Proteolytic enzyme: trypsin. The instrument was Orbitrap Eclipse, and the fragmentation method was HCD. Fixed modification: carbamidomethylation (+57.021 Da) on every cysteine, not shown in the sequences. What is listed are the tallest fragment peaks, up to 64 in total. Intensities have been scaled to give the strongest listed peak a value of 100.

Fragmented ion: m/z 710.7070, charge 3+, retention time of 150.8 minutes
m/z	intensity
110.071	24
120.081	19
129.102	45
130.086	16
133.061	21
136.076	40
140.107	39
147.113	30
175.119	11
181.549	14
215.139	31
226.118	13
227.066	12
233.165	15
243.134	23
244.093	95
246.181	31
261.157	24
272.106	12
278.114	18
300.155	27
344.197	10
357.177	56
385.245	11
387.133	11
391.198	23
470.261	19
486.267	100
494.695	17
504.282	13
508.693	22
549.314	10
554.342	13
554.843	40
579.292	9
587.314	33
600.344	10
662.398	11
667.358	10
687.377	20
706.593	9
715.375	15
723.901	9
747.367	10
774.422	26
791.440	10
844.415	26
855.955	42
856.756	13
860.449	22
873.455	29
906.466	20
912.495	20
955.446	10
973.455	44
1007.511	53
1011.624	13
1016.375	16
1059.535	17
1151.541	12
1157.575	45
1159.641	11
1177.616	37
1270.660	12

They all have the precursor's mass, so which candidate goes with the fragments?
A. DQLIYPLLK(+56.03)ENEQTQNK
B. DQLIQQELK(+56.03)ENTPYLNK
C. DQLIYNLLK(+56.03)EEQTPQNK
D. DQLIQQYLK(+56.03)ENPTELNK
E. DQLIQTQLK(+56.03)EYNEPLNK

Option: C; peptide: DQLIYNLLK(+56.03)EEQTPQNK.

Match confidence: probable, 90%
Annotated peaks: 486.267 is y4, 244.093 is b2, 357.177 is b3, 129.102 is y1-H2O, 1157.575 is y9, 973.455 is y8, 136.076 is Y immonium, 587.314 is y5, 147.113 is y1, 844.415 is y7, 261.157 is y2, 391.198 is IYN internal, 860.449 is b7, 470.261 is b4, 278.114 is YN internal, 130.086 is y1-NH3, 715.375 is y6, 226.118 is PQ internal, 504.282 is LIYN internal, 227.066 is b2-NH3, 1270.660 is y10, 747.367 is b6, 955.446 is y8-H2O, 579.292 is y9²⁺